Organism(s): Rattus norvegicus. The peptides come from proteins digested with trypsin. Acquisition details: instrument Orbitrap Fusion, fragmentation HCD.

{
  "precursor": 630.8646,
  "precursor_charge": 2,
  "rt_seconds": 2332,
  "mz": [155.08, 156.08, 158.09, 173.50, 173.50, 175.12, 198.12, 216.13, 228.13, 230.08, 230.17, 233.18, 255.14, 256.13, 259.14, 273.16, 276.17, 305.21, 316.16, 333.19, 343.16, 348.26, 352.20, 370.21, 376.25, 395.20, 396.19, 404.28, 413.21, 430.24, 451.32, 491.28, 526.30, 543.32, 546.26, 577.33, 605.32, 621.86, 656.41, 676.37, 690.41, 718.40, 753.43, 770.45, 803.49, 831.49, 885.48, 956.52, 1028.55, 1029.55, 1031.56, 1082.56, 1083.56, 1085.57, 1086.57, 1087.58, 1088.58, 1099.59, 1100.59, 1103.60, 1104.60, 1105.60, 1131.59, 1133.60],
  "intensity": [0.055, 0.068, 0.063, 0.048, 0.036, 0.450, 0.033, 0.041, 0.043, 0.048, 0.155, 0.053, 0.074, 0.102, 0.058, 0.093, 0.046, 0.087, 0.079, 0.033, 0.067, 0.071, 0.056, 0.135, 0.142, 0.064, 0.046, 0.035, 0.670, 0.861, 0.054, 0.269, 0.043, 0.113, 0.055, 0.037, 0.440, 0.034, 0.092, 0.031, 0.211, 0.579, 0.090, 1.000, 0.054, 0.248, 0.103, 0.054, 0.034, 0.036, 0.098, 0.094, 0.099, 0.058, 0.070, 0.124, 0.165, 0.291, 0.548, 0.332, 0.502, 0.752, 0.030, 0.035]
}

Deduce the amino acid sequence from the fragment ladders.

The neutral mass is 1259.715 Da for the 2+ precursor at m/z 630.8646.

Take water plus a proton (19.018) as the start and read the y series from the C-terminus:
y1 175.12: +156.10 = R
y2 276.17: +101.05 = T
y3 333.19: +57.02 = G
y4 430.24: +97.05 = P
y5 543.32: +113.08 = L/I
y6 656.41: +113.09 = L/I
y7 770.45: +114.04 = N
y8 885.48: +115.03 = D
End of the y ladder to MH+: 375.24 = A with the terminal +304.21

b ions: N-terminus first, starting mass one proton (1.007):
b1 376.25: +375.24 = A with the terminal +304.21
b2 491.28: +115.03 = D
b3 605.32: +114.04 = N
b4 718.40: +113.08 = L/I
b5 831.49: +113.09 = L/I

Peptide match (tmtpro)-ADNLIPGTR; calc. mass 1259.716 Da. Note that the steps do not separate L from I.

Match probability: 0.99
Assignments: 175.12 -> y1; 276.17 -> y2; 333.19 -> y3; 430.24 -> y4; 543.32 -> y5; 656.41 -> y6; 770.45 -> y7; 885.48 -> y8; 376.25 -> b1; 491.28 -> b2; 605.32 -> b3; 718.40 -> b4; 831.49 -> b5; 158.09 -> y1-NH3; 259.14 -> y2-NH3; 316.16 -> y3-NH3; 413.21 -> y4-NH3; 526.30 -> y5-NH3; 753.43 -> y7-NH3; 348.26 -> a1; 577.33 -> a3; 690.41 -> a4; 803.49 -> a5; 621.86 -> prec-H2O++; 155.08 -> int(PG); 228.13 -> int(NL); 230.08 -> int(DN); 256.13 -> int(PGT); 343.16 -> int(DNL); 305.21 -> whole tag